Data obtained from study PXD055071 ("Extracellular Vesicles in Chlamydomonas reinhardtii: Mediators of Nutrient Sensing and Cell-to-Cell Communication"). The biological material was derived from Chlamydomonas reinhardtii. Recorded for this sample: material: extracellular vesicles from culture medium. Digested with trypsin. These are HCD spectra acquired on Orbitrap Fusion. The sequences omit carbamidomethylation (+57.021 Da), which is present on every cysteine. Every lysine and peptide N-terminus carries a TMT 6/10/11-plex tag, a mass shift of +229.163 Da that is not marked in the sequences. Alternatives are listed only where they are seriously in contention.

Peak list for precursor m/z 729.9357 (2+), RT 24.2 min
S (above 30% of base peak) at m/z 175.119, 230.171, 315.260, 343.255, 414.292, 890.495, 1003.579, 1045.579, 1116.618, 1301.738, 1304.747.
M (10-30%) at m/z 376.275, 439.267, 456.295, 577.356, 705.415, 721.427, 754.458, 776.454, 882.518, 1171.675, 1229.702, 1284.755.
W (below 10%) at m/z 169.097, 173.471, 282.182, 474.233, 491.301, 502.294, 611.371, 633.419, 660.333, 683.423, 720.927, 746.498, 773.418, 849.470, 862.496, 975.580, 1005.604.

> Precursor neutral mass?
With 1.00728 as the proton mass, (m/z − 1.00728) × 2 = 1457.857 Da.

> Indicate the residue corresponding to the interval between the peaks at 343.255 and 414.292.
Gap 71.037: alanine (A), residue mass 71.037.

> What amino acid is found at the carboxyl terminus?
The residue is arginine (R).

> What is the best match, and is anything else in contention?
- IAYQANLPAIR - confident

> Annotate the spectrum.
internal PA	169.097
y1	175.119
whole tag	230.171
internal LPA	282.182
a1	315.260
b1	343.255
b2	414.292
y4-17	439.267
y4	456.295
b3	577.356
y6	683.423
b4	705.415
p-18(2+)	720.927
p-17(2+)	721.427
y7	754.458
b5	776.454
a6	862.496
y8	882.518
b6	890.495
a7	975.580
b7	1003.579
y9	1045.579
y10	1116.618
b9	1171.675
b10	1284.755

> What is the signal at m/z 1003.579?
That's b7 at m/z 1003.579, in other words the first 7 residues (IAYQANL), charge 1+.